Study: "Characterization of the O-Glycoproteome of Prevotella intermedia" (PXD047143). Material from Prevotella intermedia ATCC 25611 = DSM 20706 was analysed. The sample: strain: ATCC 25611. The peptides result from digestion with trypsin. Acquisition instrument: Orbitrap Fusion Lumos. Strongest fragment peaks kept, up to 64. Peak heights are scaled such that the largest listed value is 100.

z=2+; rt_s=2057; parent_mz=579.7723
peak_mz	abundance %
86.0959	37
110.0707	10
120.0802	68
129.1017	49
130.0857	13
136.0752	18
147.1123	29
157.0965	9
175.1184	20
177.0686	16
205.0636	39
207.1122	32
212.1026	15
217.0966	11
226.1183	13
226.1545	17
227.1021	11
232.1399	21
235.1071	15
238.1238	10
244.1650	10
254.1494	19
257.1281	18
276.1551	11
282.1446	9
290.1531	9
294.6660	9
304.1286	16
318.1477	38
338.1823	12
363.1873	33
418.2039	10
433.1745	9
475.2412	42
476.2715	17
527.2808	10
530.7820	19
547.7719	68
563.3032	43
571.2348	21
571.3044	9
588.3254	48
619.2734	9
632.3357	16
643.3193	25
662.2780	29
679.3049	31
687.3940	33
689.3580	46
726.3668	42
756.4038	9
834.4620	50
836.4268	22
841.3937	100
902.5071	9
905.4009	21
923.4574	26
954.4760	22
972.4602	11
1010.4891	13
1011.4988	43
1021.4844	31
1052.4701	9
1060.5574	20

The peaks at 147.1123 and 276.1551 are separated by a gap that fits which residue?
Measured gap 129.0428 versus residue mass 129.0426: a match to glutamate (E).

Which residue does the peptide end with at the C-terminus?
Lysine, i.e. K.

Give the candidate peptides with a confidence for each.
M[Oxidation]GLDYSLSEK, secure

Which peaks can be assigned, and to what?
86.0959,imm. L/I
129.1017,y1-H2O
130.0857,y1-NH3
136.0752,imm. Y
147.1123,y1
177.0686,a2
205.0636,b2
254.1494,b3-CH4SO
276.1551,y2
290.1531,a3
318.1477,b3
363.1873,y3
433.1745,b4
476.2715,y4
547.7719,p-CH4SO²⁺
563.3032,y5
619.2734,b6-CH4SO
726.3668,y6
841.3937,y7
954.4760,y8
1011.4988,y9
Probable co-eluting peptide: FSSFGTLADGR (2+, m/z 579.28): y1 175.1184, y2 232.1399, b2 235.1071, y4 418.2039, y6 632.3357, y7 689.3580, y8 836.4268, y9 923.4574, y10 1010.4891